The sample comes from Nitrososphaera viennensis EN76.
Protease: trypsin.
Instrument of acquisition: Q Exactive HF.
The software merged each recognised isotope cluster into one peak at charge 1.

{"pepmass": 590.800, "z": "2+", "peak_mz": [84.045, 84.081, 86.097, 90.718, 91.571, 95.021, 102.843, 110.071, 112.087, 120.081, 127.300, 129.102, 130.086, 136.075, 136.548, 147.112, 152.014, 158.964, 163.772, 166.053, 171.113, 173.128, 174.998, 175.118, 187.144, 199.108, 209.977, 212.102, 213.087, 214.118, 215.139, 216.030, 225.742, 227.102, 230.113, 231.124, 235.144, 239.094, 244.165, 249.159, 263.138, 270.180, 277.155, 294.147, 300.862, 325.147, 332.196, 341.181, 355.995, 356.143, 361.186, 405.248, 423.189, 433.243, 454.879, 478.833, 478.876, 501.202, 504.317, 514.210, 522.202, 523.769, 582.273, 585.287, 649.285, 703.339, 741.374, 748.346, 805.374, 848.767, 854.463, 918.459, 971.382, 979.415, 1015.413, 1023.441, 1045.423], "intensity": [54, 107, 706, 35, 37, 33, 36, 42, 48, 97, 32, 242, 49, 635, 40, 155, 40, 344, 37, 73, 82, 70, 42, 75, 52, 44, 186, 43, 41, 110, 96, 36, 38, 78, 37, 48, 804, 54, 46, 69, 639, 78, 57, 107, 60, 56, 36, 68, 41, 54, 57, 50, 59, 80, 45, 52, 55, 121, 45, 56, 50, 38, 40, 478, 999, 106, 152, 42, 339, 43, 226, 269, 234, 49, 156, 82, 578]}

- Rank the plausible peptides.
  #1 VYIGVPEEM(ox)K (confidence 0.99)

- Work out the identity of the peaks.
  84.045 (imm. E-H2O), 84.081 (imm. K-NH3), 86.097 (imm. L/I), 129.102 (y(1)-H2O+), 130.086 (y(1)-NH3+), 136.075 (imm. Y), 147.112 (y(1)+), 171.113 (internal-IG), 199.108 (internal-PE-CO), 227.102 (internal-PE), 235.144 (a(2)+), 249.159 (internal-YI-CO), 263.138 (b(2)+), 270.180 (internal-IGV), 277.155 (internal-YI), 294.147 (y(2)+), 325.147 (y(5)++), 356.143 (internal-PEE), 405.248 (a(4)+), 423.189 (y(3)+), 433.243 (b(4)+), 585.287 (y(5)-CH4SO+), 649.285 (y(5)+), 741.374 (y(7)-CH4SO+), 748.346 (y(6)+), 805.374 (y(7)+), 854.463 (y(8)-CH4SO+), 918.459 (y(8)+)